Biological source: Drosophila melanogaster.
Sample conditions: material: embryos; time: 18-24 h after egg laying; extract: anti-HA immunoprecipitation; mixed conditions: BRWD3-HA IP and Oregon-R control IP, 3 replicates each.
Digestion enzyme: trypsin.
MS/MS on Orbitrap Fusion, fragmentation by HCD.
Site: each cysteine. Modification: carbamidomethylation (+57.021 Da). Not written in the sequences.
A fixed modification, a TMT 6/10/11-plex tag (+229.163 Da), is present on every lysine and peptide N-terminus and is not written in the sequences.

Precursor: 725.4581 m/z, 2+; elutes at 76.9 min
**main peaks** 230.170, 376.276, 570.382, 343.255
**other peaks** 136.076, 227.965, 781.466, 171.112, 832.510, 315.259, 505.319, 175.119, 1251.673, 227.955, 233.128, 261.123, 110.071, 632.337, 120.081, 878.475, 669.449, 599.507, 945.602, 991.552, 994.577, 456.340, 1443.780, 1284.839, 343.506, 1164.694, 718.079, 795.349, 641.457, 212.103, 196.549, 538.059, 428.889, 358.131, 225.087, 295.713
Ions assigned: y1 +K = 376.28 | y2 +E = 505.32 | y4 +YI = 781.47 | y6 +NV = 994.58 | b1 +L = 343.26 | b2 +L = 456.34 | b3 +N = 570.38 | b4 +V = 669.45 | b5 +Y = 832.51 | b6 +I = 945.60 | a1 = 315.26 | a4 = 641.46 | imm Y = 136.08 | intact tag = 230.17
Best match: LLNVYIEK (99%)
PTMs: only the fixed ones | Elemental formula: C63[13C]8H118N12[15N]2O17 | Calculated mass: 1448.9008 Da | Mass error: +0.6 ppm | Cleavages seen: 7 of 7 | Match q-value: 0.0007 | From protein: CLIP-associating protein (chb, Q9NBD7) | Residues: 1463-1470 | Observed mass: 1448.902 Da